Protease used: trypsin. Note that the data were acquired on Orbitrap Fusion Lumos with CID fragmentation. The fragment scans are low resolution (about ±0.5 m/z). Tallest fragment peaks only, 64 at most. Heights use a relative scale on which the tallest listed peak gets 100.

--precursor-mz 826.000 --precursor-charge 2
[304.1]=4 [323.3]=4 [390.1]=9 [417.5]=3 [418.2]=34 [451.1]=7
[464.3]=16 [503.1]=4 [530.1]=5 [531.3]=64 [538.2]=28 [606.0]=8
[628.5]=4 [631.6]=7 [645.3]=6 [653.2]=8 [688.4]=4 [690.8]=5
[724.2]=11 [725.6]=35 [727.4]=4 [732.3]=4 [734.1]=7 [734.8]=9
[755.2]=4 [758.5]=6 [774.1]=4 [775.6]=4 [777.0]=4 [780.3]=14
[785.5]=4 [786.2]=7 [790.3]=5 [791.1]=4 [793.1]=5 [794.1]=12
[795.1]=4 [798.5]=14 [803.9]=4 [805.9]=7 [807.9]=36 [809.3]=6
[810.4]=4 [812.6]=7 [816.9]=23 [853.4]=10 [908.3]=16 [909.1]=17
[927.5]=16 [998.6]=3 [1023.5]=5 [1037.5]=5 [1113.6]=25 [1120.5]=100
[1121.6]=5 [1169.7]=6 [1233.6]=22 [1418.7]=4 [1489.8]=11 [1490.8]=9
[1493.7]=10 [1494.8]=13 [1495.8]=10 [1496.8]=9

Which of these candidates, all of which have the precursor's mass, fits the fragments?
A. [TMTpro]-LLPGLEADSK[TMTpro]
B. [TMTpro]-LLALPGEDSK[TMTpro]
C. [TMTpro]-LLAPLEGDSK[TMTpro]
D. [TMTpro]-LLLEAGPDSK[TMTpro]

It is A, [TMTpro]-LLPGLEADSK[TMTpro].

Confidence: 0.99
Fragment annotation:
451.1 y1
538.2 y2
653.2 y3
724.2 y4
853.4 y5
1023.5 y7
1120.5 y8
1233.6 y9
418.2 b1
531.3 b2
628.5 b3
798.5 b5
927.5 b6
998.6 b7
1113.6 b8
780.3 b5-H2O
390.1 a1
816.9 prec-H2O 2+
1121.6 y8 13C